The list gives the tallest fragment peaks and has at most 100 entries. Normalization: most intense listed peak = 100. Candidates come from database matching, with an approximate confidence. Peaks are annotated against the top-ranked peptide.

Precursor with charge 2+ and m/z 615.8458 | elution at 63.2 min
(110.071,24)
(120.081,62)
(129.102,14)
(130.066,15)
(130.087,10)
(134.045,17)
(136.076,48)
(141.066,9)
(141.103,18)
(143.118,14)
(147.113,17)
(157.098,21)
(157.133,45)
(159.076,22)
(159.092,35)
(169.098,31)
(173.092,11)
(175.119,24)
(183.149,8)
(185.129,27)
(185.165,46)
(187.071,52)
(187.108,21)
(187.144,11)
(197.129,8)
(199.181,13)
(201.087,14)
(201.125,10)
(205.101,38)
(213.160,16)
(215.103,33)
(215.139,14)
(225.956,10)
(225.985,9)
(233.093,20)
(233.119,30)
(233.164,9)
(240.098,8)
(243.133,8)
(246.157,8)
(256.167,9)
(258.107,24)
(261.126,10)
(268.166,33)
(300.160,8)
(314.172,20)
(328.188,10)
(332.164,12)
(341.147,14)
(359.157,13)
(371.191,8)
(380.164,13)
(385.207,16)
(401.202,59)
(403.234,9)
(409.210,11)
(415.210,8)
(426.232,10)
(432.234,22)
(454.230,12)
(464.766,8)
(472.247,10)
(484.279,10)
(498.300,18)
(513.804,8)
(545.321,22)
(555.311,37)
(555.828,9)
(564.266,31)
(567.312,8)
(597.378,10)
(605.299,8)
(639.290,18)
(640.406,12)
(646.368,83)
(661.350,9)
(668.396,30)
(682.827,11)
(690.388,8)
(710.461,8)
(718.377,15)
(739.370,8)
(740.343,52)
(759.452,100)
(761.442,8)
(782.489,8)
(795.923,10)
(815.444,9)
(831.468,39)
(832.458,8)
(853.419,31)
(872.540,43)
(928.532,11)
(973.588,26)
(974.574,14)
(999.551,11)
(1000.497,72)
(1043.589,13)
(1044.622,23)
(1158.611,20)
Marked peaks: y1 = 175.119, y2 = 246.157, y3 = 432.234, y4 = 545.321, y5 = 646.368, y6 = 759.452, y7 = 872.540, y8 = 973.588, y9 = 1044.622, b2 = 187.071, b3 = 258.107, b4 = 359.157, b5 = 472.247, y3-NH3 = 415.210, y9-H2O(2+) = 513.804, b3-H2O = 240.098, b4-H2O = 341.147, b5-H2O = 454.230, b6-H2O = 567.312, a2 = 159.076, imm(W) = 159.092
Interpretation: GEATLLTIWAR (confidence 0.99)
PTMs: none
Theoretical neutral mass: 1229.6768 Da
Precursor error: +0.2 ppm
Bonds covered: 9 of 10
Probably co-isolated: IVDVVYDDFALVHTIK [z=3] - y1 = 147.113, b2 = 213.160, b3 = 328.188, y6 = 710.461, y9 = 1043.589, y10 = 1158.611

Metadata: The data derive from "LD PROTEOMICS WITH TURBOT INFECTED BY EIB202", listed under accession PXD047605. Species: Scophthalmus maximus. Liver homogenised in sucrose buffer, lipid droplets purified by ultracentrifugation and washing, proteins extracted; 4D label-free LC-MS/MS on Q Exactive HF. Experimental condition: material: liver lipid droplets; time: 48 hours post-injection; treatment: PBS injection (control). Digestion: trypsin. The spectra come from Q Exactive HF, and fragmentation was by HCD.